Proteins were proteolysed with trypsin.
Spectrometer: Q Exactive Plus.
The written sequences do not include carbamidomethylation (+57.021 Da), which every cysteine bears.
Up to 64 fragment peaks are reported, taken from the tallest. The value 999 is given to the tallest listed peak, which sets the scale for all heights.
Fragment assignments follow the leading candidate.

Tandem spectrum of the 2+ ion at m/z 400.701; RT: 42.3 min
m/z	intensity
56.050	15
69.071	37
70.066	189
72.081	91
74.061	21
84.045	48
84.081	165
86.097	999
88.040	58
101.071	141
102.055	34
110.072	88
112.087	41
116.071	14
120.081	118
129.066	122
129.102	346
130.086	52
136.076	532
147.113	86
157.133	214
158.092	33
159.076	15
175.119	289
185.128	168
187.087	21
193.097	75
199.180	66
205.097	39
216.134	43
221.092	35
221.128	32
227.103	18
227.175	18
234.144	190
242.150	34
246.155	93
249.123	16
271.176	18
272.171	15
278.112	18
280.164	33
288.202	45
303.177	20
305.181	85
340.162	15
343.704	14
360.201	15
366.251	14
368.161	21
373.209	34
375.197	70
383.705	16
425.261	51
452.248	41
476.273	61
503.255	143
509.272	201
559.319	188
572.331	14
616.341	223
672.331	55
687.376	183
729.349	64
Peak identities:
| m/z | ion |
|---|---|
| 136.076 | Y immonium |
| 129.102 | y1-18 |
| 509.272 | y5 |
| 234.144 | y2 |
| 84.081 | K-17 immonium |
| 101.071 | a2 |
| 129.066 | b2 |
| 120.081 | F immonium |
| 147.113 | y1 |
| 305.181 | y3 |
| 729.349 | y7 |
| 672.331 | y6 |
| 130.086 | y1-17 |
| 216.134 | y2-18 |
| 452.248 | y4 |
| 368.161 | internal YGF |
| 278.112 | internal GYG |
Likeliest peptide: AGYGFASK 99%
PTMs: none
Elemental formula: C37H53N9O11
Calculated mass: 799.3865 Da
Explained intensity: 36%
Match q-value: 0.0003
Order taken from the database: none